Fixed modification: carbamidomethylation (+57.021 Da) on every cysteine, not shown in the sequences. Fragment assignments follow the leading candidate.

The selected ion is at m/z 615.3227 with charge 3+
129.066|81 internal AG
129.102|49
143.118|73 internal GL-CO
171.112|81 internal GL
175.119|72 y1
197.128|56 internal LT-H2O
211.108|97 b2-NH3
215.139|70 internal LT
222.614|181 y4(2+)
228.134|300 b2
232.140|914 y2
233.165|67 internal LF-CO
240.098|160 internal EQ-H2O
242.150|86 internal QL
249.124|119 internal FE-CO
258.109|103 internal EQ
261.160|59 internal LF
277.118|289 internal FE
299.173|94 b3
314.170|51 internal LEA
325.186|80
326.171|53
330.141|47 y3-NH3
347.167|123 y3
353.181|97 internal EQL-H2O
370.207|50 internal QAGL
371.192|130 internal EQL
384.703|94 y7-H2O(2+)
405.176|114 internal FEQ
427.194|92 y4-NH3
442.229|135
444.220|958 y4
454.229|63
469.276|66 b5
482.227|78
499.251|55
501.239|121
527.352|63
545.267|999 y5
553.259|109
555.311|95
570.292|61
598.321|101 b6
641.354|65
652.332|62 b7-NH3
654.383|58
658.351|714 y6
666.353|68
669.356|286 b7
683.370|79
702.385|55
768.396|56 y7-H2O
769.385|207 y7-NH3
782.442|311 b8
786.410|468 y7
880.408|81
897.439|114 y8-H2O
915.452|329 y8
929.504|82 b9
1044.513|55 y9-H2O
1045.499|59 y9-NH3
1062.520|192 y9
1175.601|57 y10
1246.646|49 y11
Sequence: VQAGLEALFEQLTPDGR
ID confidence: 0.99
PTMs: none; Formula: C81H130N22O27; Intensity explained: 87%; Measured neutral mass: 1842.946 Da

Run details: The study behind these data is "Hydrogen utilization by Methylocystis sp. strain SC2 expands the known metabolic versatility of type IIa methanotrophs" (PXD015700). Origin (species): Methylocystis hydrogenophila. enzyme=trypsin. MS used: Q Exactive.